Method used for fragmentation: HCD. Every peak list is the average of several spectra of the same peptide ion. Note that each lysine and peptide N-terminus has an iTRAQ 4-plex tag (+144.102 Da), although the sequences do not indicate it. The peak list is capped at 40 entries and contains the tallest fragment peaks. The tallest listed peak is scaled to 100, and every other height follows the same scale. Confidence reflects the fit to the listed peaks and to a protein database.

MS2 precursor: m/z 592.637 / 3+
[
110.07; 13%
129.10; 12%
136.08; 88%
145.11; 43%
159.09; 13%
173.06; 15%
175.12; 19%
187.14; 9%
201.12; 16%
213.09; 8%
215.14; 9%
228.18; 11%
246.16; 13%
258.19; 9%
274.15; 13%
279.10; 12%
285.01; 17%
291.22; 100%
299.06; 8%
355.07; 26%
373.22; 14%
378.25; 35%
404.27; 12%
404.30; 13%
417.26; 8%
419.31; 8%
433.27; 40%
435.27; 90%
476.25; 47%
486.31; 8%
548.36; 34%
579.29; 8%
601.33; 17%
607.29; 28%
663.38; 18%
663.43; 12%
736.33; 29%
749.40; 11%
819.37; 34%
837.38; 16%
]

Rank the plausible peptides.
TTEMETLYDLGSK
P(correct): 99%

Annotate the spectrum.
y1 +K	291.22
y2 +S	378.25
y3 +G	435.27
y4 +L	548.36
y5 +D	663.38
b1 +T	246.16
b3 +TE	476.25
b4 +M	607.29
b5 +E	736.33
b6 +T	837.38
y3-H2O	417.26
b6-H2O	819.37
a4	579.29
int. TL-CO	187.14
int. TL	215.14
int. YD	279.10
immonium Y	136.08
cleaved tag	145.11

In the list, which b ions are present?
b1, b3, b4, b5 and b6.